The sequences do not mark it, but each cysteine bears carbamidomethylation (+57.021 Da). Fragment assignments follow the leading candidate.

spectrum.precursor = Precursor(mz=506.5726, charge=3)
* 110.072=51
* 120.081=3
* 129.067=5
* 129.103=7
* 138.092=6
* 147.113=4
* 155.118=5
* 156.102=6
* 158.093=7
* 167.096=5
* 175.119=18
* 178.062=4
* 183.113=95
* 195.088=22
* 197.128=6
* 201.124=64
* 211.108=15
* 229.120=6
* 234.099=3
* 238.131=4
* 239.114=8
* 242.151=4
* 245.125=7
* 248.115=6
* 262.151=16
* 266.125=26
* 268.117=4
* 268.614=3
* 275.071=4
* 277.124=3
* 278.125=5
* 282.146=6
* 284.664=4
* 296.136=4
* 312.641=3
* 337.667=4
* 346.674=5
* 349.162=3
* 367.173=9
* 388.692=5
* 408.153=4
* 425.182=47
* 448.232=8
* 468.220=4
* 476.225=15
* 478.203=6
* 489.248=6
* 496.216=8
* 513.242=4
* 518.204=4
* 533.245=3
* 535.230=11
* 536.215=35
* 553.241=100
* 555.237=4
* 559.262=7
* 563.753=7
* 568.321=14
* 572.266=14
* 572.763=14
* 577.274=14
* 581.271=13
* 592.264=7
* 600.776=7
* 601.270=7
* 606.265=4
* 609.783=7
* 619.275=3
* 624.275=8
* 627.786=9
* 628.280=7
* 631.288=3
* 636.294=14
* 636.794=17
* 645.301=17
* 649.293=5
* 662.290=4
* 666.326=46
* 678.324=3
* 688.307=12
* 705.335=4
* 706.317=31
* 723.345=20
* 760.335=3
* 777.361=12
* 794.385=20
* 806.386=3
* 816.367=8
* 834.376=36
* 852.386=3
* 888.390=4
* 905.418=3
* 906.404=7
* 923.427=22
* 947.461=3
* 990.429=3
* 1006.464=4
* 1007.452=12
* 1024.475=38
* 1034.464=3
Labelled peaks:
y1 +R 175.119
y2 +S 262.151
y3 +M[+31.9898] 425.182
y4 +Q 553.241
y4^2 277.124
y5 +L 666.326
y6 +Q 794.385
y7 +E 923.427
y8 +T 1024.475
y9^2 +H 581.271
y10^2 +G 609.783
y11^2 +A 645.301
b2 +EV 229.120
b8 852.386
y1-17 158.093
y2-17 245.125
y3-17 408.153
y4-18 535.230
y4-17 536.215
y4-18^2 268.117
y4-17^2 268.614
y5-17 649.293
y6-17 777.361
y6-18^2 388.692
y7-18 905.418
y7-17 906.404
y8-18 1006.464
y8-17 1007.452
y9-18^2 572.266
y9-17^2 572.763
y10-18^2 600.776
y10-17^2 601.270
y11-18^2 636.294
b2-18 211.108
b3-18 282.146
b5-18 476.225
b6-18 577.274
b7-18 706.317
b8-18 834.376
b9-18 947.461
a2 201.124
internal AG 129.067
internal GH 195.088
internal HT 239.114
internal QL 242.151
internal AGH 266.125
internal GHT-18 278.125
internal GHT 296.136
internal AGHT 367.173
internal HTEQ 496.216
imm. H 110.072
y11-18^2 iso1 636.794
Suggested sequence: EVAGHTEQLQM[+31.9898]SR
Conf.: probable
Monoisotopic mass: 1516.6940 Da | Mass error: +1.3 ppm | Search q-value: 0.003 | Taxon: Homo sapiens

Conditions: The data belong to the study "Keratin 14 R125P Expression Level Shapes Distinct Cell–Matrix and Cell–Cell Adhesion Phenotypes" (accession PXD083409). Sample origin: Homo sapiens. Experimental condition: material: integrin adhesion complexes from keratinocytes; time: 72 h culture; extract: DTBP-crosslinked integrin adhesion complex isolation, in-gel trypsin digestion. Cleaved with trypsin. Data acquired on Q Exactive HF.